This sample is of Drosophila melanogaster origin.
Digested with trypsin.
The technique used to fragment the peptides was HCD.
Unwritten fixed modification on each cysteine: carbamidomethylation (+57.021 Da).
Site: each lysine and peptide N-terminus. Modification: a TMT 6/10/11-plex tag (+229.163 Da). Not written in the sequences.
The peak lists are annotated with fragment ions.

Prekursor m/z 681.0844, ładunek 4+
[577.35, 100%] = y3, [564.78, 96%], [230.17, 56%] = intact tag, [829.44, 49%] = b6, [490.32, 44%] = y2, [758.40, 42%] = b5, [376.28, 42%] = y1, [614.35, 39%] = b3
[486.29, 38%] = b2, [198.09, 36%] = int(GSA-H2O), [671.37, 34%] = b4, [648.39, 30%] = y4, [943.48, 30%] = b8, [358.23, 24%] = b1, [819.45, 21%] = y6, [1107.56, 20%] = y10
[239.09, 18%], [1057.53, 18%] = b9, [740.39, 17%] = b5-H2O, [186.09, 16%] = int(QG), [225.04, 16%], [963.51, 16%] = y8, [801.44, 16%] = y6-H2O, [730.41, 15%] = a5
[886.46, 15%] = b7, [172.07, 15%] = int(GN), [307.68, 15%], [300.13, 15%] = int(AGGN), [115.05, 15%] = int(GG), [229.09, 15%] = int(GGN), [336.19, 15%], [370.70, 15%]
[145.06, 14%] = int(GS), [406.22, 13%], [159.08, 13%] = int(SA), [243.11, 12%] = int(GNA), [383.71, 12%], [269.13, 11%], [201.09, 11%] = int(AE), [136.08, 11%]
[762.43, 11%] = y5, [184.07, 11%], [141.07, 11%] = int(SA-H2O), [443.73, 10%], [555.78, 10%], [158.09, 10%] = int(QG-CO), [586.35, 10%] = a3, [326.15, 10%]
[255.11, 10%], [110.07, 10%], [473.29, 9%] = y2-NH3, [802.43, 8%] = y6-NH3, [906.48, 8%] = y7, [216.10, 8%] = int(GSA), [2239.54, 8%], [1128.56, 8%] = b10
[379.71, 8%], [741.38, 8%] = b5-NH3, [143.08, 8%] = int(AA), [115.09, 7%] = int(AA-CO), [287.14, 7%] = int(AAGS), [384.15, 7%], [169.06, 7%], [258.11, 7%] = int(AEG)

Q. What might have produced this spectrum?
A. QQQGSAGGNAAGSAAEGSGSGNASNK
Match confidence: secure

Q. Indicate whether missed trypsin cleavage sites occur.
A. The peptide contains none.